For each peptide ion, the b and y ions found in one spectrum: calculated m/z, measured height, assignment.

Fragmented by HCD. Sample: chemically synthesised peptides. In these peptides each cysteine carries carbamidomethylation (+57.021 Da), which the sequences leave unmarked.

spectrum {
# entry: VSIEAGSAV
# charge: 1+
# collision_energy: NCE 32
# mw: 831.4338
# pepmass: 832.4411
m/z	INTENSITY	assignment
118.086	8	y1
187.108	55	b2
189.123	39	y2
276.155	22	y3
300.192	37	b3
333.177	14	y4
404.214	59	y5
429.234	100	b4
500.271	45	b5
533.257	37	y6
557.293	18	b6
644.325	24	b7
646.341	14	y7
715.362	31	b8
733.373	6	y8
}

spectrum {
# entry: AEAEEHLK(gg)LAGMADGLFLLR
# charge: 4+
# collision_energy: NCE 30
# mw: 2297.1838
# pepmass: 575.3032
m/z	INTENSITY	assignment
175.119	9	y1
201.087	21	b2
272.124	4	b3
274.681	10	y4^2+
288.203	18	y2
331.223	2	y5^2+
401.287	36	y3
417.248	2	y7^2+
465.563	1	b12^3+
511.749	1	b8^2+
548.355	100	y4
632.320	3	b11^2+
633.309	2	b17^3+
661.440	6	y5
676.363	4	y17^3+
697.840	5	b12^2+
718.461	14	y6
733.359	5	b13^2+
780.352	4	b7
790.872	2	b14^2+
819.383	18	b15^2+
833.488	16	y7
875.925	4	b16^2+
904.525	8	y8
1022.490	2	b8
1092.587	2	y10
1135.574	2	b9
1206.611	2	b10
}

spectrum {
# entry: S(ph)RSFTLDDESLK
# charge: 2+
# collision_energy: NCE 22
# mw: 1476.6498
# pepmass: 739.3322
m/z	INTENSITY	assignment
147.113	43	y1
260.197	30	y2
324.107	21	b2
347.229	33	y3
476.271	100	y4
558.207	20	b4
591.298	84	y5
655.833	86	y11^2+
706.325	18	y6
887.366	53	b7
920.457	22	y8
1002.393	60	b8
1131.435	27	b9
1154.558	19	y10
1331.552	22	b11
}

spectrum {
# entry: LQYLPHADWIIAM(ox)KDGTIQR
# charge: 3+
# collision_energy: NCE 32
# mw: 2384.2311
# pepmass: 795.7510
m/z	INTENSITY	assignment
175.119	7	y1
242.150	100	b2
303.178	3	y2
405.213	67	b3
409.230	3	y7^2+
482.748	7	y8^2+
518.266	7	y9^2+
562.780	3	b9^2+
574.331	40	y5
574.808	4	y10^2+
619.322	3	b10^2+
631.350	4	y11^2+
689.358	33	y6
711.382	3	b12^2+
781.903	3	y13^2+
817.453	28	y7
823.446	2	b7
885.951	14	y15^2+
934.478	79	y16^2+
934.972	75	b16^2+
938.473	5	b8
964.488	10	y8
991.020	7	y17^2+
1035.525	22	y9
1042.038	3	b18^2+
1072.552	12	y18^2+
1124.552	9	b9
1148.609	15	y10
1237.636	11	b10
1261.693	5	y11
1350.720	3	b11
1447.773	4	y12
1562.800	3	y13
1633.837	3	y14
}

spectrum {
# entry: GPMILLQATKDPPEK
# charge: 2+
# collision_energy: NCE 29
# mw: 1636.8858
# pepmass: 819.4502
m/z	INTENSITY	assignment
147.113	8	y1
155.081	5	b2
276.155	2	y2
286.122	11	b3
373.208	8	y3
399.206	12	b4
470.261	100	y4
512.290	12	b5
585.288	2	y5
620.351	2	y11^2+
625.374	6	b6
713.383	3	y6
753.433	3	b7
814.430	6	y7
824.470	2	b8
885.468	8	y8
1013.526	8	y9
1126.610	14	y10
1168.639	36	b11
1239.694	8	y11
}

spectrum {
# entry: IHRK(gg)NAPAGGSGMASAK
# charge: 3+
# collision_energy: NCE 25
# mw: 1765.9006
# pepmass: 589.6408
m/z	INTENSITY	assignment
147.113	8	y1
251.150	13	b2
382.220	21	b5^2+
417.738	100	b6^2+
466.265	24	b7^2+
467.227	60	y11^2+
501.783	48	b8^2+
530.294	13	b9^2+
564.281	8	y6
708.334	10	y8
731.870	8	b14^2+
758.886	44	y15^2+
765.356	52	y9
775.386	9	b15^2+
810.905	13	b16^2+
827.416	6	y16^2+
834.469	39	b6
836.393	26	y10
933.446	80	y11
}

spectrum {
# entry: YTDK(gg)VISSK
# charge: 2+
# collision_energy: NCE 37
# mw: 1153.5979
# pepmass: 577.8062
m/z	INTENSITY	assignment
147.113	56	y1
234.145	46	y2
265.118	29	b2
321.177	100	y3
434.261	77	y4
445.751	4	y7^2+
496.275	8	y8^2+
533.329	42	y5
622.283	8	b4
721.352	10	b5
775.467	30	y6
890.494	56	y7
991.542	39	y8
}

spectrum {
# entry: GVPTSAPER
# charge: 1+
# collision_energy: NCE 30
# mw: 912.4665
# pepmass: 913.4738
m/z	INTENSITY	assignment
175.119	100	y1
401.214	50	y3
472.251	24	y4
513.267	14	b6
559.283	17	y5
757.384	28	y7
}

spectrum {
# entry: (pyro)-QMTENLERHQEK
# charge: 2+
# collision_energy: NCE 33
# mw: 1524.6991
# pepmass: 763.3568
m/z	INTENSITY	assignment
147.113	23	y1
243.080	11	b2
276.155	34	y2
344.127	48	b3
404.214	23	y3
470.254	9	y7^2+
473.170	16	b4
527.275	38	y8^2+
541.273	34	y4
561.753	27	b9^2+
587.213	21	b5
591.797	16	y9^2+
625.783	79	b10^2+
642.321	23	y10^2+
690.304	100	b11^2+
697.374	51	y5
700.297	31	b6
826.417	48	y6
829.340	3	b7
939.501	28	y7
985.441	51	b8
1053.544	29	y8
1122.500	53	b9
1182.586	10	y9
1250.558	23	b10
1283.634	3	y10
1379.601	9	b11
}

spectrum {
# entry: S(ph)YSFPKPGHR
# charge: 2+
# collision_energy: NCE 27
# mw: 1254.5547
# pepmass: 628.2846
m/z	INTENSITY	assignment
175.119	18	y1
297.677	2	y5^2+
312.178	1	y2
331.069	8	b2
346.204	14	y6^2+
418.101	10	b3
419.738	33	y7^2+
463.254	32	y8^2+
466.252	47	y4
544.785	28	y9^2+
594.347	6	y5
691.400	100	y6
838.468	22	y7
925.500	8	y8
1081.450	2	b9
}